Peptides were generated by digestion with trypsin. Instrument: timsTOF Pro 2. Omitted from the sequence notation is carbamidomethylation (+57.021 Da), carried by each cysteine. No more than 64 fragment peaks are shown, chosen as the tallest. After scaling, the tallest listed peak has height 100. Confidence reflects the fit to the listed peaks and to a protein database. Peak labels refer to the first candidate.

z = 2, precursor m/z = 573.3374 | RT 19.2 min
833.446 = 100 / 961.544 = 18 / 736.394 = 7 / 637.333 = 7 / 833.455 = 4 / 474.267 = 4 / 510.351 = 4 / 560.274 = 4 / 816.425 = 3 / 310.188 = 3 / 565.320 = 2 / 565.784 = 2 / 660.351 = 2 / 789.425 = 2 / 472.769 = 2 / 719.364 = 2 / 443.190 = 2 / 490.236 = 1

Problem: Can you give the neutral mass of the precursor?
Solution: 1144.660 Da = 2 × (m/z − 1.00728).

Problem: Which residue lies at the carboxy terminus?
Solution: It is arginine (R).

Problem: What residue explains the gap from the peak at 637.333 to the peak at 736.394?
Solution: gap=99.061; residue=valine (V); residue mass=99.068

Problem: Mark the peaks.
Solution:
m/z 472.769: y8-NH3²⁺
m/z 474.267: y4
m/z 560.274: int PVYEA
m/z 637.333: y5
m/z 719.364: y6-NH3
m/z 736.394: y6
m/z 816.425: y7-NH3
m/z 833.455: y7
m/z 961.544: y8

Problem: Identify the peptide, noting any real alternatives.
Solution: LAKPVYEAVR
Probability: 0.99
Not ruled out: none in contention

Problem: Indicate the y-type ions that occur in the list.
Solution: y4, y5, y6, y7 and y8.

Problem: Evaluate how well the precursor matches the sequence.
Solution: Taking 573.3375 as the calculated m/z, the error equals -0.2 ppm.